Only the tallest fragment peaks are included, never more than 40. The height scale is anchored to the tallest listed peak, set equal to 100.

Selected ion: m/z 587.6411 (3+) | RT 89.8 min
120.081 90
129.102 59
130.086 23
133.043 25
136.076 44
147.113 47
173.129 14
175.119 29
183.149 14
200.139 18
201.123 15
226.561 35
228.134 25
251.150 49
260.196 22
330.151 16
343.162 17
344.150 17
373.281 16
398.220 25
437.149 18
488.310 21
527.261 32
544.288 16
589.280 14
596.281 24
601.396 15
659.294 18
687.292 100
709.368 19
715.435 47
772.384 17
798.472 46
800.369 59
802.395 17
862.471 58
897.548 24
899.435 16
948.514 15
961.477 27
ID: LHFEC[Carbamidomethyl]IVM[Oxidation]NLDLLK
Confidence in the match: 0.99
Formula: C79H129N19O22S2; Monoisotopic mass: 1759.9001 Da; Intensity explained: 72%; Cleavages seen: 12 of 13; Measured neutral mass: 1759.901 Da
Fragment ions:
  120.081 immonium F
  129.102 y(1)-H2O
  130.086 y(1)-NH3
  133.043 immonium C(cam)
  147.113 y(1)
  200.139 int NL-CO
  228.134 int NL
  251.150 b(2)
  260.196 y(2)
  343.162 int NLD
  344.150 b(5)^2+
  373.281 y(3)
  398.220 b(3)
  437.149 int FEC[Carbamidomethyl]
  488.310 y(4)
  527.261 b(4)
  601.396 y(5)
  659.294 a(5)
  687.292 b(5)
  715.435 y(6)
  772.384 a(6)
  798.472 y(7)-CH4SO
  800.369 b(6)
  862.471 y(7)

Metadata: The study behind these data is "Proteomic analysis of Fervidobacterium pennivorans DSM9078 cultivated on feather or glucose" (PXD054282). The sample was sourced from Fervidobacterium pennivorans DSM 9078. Recorded for this sample: strain: DSM 9078; genome: CP003260. Proteolytic enzyme: trypsin. Run on Orbitrap Exploris 480.